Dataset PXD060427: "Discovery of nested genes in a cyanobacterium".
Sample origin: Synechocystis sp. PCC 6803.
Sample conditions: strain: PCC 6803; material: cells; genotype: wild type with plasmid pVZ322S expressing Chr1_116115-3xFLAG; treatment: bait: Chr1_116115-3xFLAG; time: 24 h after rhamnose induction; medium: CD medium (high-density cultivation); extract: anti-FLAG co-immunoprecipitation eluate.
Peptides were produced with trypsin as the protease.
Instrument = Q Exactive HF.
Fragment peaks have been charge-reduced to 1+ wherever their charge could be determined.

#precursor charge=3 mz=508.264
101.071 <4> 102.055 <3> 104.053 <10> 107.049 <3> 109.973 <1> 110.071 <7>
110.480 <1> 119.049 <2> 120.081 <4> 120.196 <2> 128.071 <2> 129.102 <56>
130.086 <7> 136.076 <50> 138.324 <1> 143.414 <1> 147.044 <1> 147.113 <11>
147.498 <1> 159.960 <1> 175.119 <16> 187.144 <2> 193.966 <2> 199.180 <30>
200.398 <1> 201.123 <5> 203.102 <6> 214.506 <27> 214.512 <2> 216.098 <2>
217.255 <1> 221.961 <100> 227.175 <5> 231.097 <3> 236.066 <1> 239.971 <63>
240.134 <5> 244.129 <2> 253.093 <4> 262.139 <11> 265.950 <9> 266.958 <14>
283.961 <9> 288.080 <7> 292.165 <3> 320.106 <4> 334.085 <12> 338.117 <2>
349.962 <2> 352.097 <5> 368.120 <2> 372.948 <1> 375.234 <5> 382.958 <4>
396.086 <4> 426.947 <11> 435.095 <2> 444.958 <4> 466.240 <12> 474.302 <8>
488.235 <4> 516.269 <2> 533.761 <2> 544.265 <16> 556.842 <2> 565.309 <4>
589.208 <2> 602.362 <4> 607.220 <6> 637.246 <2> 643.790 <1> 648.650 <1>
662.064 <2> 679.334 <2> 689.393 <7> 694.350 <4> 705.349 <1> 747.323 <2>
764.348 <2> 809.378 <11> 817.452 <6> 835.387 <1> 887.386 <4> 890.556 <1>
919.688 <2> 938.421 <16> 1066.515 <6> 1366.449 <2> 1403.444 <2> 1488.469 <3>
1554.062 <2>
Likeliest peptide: IITEKEDEVYQR, 0.99
Modified residues: none
Molecular formula: C66H107N17O24
Share of listed intensity explained: 24%
Bonds covered: 9 of 11
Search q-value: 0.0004
Residues the ladder does not order: T3-E4, Y10-Q11
Assignments: 136.08 (immonium Y) | 199.18 (a2) | 175.12 (y1) | 938.42 (y7) | 466.24 (y3) | 809.38 (y6) | 1066.52 (y8) | 227.18 (b2) | 101.07 (immonium Q) | 694.35 (y5) | 488.24 (TEKE internal) | 565.31 (y4) | 102.06 (immonium E) | 533.76 (y8²⁺) | 705.35 (y11²⁺)